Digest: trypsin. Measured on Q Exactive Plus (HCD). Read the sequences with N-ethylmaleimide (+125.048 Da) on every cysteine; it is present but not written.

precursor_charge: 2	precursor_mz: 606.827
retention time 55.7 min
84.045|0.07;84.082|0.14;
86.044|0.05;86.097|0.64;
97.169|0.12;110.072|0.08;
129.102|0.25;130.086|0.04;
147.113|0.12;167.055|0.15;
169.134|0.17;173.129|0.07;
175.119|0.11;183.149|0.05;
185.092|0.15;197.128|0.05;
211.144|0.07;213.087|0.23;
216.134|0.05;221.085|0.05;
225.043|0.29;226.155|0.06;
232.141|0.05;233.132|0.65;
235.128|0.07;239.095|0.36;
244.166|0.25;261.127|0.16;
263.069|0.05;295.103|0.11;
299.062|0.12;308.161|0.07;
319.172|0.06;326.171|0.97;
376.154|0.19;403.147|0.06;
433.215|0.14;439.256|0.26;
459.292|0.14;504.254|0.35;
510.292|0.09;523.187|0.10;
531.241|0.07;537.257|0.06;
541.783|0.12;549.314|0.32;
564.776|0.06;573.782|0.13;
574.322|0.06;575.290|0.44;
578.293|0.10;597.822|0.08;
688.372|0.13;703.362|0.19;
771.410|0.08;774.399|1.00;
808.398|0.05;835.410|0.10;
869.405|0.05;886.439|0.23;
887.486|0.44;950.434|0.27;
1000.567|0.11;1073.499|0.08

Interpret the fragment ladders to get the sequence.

The 2+ precursor at m/z 606.827 corresponds to a neutral mass of 1211.639 Da.

y series, read from the C-terminus, beginning at water plus a proton (19.018):
y1 147.113: +128.095 = K
y2 244.166: +97.053 = P
y4 459.292: +215.126 = perhaps K + S (order unknown)
y5 574.322: +115.030 = D
y6 703.362: +129.040 = E
y7 774.399: +71.037 = A
y8 887.486: +113.087 = L/I
y9 1000.567: +113.081 = L/I
Delta mass, final y ion to intact peptide (MH+): 212.08 = perhaps D + P (order unknown)

b fragments, read from the N-terminus, starting with one proton (1.007):
b2 213.087: +212.080 = perhaps D + P (order unknown)
b3 326.171: +113.084 = L/I
b4 439.256: +113.085 = L/I
b5 510.292: +71.036 = A

That gives <212.080>LLAED<215.126>PK; these steps do not settle the rest. Read L as L or I.

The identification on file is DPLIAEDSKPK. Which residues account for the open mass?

DP accounts for the 212.080 gap (calc. 212.080).
SK accounts for the 215.126 gap (calc. 215.127).
Total: 1211.640 Da calculated, 1211.639 Da from the precursor.

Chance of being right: 99%
Annotation: y1 +K 147.113, y2 +P 244.166, y4 +SK 459.292, y5 +D 574.322, y6 +E 703.362, y7 +A 774.399, y8 +I 887.486, y9 +L 1000.567, y10++ +P 549.314, b2 +DP 213.087, b3 +L 326.171, b4 +I 439.256, b5 +A 510.292, y1-H2O 129.102, y1-NH3 130.086, y2-H2O 226.155, b3-H2O 308.161, a2 185.092, p-H2O++ 597.822, PL-CO internal 183.149, PL internal 211.144, SK internal 216.134, AEDS internal 403.147, imm(E-H2O) 84.045, imm(K-NH3) 84.082, imm(L/I) 86.097
Looks chimeric with: M(+15.99)IDM(+15.99)LAANSGR (2+), giving y1 175.119, y2 232.141, b2 261.127, y3 319.172, b3 376.154, y4 433.215, y5 504.254, b4 523.187, y6 575.290, y7 688.372, y8 835.410, y9 950.434